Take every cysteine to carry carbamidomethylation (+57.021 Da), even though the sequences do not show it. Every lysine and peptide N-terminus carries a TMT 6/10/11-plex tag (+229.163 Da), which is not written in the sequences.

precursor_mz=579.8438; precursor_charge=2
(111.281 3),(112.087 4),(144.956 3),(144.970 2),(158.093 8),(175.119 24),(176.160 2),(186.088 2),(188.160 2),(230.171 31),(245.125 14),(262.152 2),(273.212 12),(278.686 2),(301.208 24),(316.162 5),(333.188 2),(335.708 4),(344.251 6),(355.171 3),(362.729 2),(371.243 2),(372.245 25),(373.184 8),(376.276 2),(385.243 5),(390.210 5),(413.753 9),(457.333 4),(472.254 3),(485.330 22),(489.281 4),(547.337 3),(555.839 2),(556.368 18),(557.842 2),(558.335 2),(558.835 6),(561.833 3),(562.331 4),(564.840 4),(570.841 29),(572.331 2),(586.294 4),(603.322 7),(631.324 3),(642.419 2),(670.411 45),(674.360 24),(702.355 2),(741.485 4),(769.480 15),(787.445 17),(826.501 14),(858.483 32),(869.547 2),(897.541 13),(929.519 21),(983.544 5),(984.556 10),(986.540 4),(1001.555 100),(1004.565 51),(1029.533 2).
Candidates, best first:
1) AAIANVGASR: near certain
PTMs: only the fixed ones
Monoisotopic mass: 1157.6720 Da
Error: +0.9 ppm
Intensity explained: 62%
Cleavages seen: 9 of 9
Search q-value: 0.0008
Source protein: Sugar phosphate transporter domain-containing protein (CHLRE_01g045550v5, A8HN02)
Residues: 298-307
Protein's organism: Chlamydomonas reinhardtii
Observed mass: 1157.673 Da
Residues the ladder does not order: none
Fragment ions:
  112.087 imm. R-NH3
  158.093 y1-NH3
  175.119 y1
  186.088 int(AN)
  230.171 whole tag
  245.125 y2-NH3
  262.152 y2
  273.212 a1
  301.208 b1
  316.162 y3-NH3
  333.188 y3
  344.251 a2
  372.245 b2
  373.184 y4-NH3
  390.210 y4
  457.333 a3
  472.254 y5-NH3
  485.330 b3
  489.281 y5
  556.368 b4
  570.841 prec-H2O++
  586.294 y6-NH3
  603.322 y6
  642.419 a5
  670.411 b5
  674.360 y7
  741.485 a6
  769.480 b6
  787.445 y8
  826.501 b7
  858.483 y9
  869.547 a8
  897.541 b8

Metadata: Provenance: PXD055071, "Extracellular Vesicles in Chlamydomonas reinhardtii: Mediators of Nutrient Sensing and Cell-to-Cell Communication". Sample source (organism): Chlamydomonas reinhardtii. The sample: material: extracellular vesicles from culture medium. Cleaved with trypsin. Spectra were acquired by HCD fragmentation; the instrument was Orbitrap Fusion.